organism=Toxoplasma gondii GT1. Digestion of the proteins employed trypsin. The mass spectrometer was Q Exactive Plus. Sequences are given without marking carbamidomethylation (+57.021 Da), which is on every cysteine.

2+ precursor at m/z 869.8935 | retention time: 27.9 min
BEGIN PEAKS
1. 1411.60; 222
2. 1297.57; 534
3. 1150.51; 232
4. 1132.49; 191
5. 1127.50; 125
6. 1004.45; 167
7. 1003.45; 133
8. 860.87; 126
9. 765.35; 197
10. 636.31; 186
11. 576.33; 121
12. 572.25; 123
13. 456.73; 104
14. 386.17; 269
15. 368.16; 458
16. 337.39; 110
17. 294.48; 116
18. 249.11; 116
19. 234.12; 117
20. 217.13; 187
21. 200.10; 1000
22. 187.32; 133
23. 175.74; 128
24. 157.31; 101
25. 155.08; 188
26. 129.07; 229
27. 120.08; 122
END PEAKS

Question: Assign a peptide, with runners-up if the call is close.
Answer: GAAQNFEQQEHLHTE (0.99)

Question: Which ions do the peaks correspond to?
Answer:
120.08 → immonium F
129.07 → b2
200.10 → b3
249.11 → y2
368.16 → y3-H2O
386.17 → y3
572.25 → b6-NH3
636.31 → y5
765.35 → y6
1003.45 → y8-H2O
1004.45 → y8-NH3
1132.49 → y9-H2O
1150.51 → y9
1297.57 → y10
1411.60 → y11

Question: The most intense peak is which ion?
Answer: m/z 200.10 = b3; the first 3 residues (GAA), charge 1+.